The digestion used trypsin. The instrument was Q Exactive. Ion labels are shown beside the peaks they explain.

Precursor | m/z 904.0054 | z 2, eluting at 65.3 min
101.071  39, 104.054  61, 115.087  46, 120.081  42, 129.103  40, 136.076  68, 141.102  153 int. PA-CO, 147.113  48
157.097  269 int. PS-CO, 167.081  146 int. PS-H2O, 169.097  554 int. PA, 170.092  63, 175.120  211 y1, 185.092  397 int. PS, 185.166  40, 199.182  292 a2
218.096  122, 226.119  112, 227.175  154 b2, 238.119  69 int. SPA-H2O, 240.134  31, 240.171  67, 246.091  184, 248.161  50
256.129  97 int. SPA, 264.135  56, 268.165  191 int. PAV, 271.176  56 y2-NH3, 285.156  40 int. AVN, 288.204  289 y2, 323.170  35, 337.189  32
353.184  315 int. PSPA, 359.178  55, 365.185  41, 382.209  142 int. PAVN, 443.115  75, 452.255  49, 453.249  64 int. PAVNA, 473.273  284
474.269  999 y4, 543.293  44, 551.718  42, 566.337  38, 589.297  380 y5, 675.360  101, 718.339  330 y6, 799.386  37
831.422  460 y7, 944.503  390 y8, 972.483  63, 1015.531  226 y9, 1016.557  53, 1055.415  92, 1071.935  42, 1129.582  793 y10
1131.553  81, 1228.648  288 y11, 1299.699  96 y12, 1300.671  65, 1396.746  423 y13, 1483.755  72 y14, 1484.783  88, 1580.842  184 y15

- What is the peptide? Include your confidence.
  ILPSPAVNALLEN[+0.9840]GELR (secure)

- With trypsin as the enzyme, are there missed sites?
  Zero.

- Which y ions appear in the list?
  y1, y2, y4, y5, y6, y7, y8, y9, y10, y11, y12, y13, y14 and y15.

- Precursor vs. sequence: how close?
  The m/z calculates to 904.0016, so the error is +4.2 ppm.